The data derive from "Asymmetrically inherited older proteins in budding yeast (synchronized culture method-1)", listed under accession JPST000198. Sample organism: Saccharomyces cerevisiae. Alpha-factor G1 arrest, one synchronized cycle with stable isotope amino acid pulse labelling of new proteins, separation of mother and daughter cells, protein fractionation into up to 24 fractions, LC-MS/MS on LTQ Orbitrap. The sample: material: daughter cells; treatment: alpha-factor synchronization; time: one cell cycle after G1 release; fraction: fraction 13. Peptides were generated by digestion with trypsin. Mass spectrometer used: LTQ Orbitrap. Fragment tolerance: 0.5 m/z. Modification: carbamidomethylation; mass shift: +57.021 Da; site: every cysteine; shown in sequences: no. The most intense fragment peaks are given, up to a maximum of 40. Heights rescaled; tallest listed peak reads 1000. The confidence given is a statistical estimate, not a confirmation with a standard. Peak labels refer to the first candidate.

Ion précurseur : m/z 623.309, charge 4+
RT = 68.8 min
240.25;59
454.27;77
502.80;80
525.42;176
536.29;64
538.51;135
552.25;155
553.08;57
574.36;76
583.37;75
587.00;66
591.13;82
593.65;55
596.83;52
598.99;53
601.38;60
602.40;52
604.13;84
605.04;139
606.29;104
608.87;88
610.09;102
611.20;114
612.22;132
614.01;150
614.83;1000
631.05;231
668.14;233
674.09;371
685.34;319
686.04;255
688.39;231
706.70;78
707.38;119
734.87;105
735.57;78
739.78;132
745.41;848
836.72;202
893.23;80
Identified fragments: 525.42 is y4+, 688.39 is y5+ +Y, 604.13 is y9++, 685.34 is y10++ +Y, 734.87 is y11++ +V, 674.09 is y16+++, 745.41 is y18+++ +DV, 601.38 is b5+, 240.25 is b2-H2O+, 454.27 is b4-H2O+, 583.37 is b5-H2O+, 552.25 is b10-H2O++
Assignment: EKDVEGLNHVYYQNLYHNVR (confident, 99%)
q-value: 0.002 | Measured neutral mass: 2489.207 Da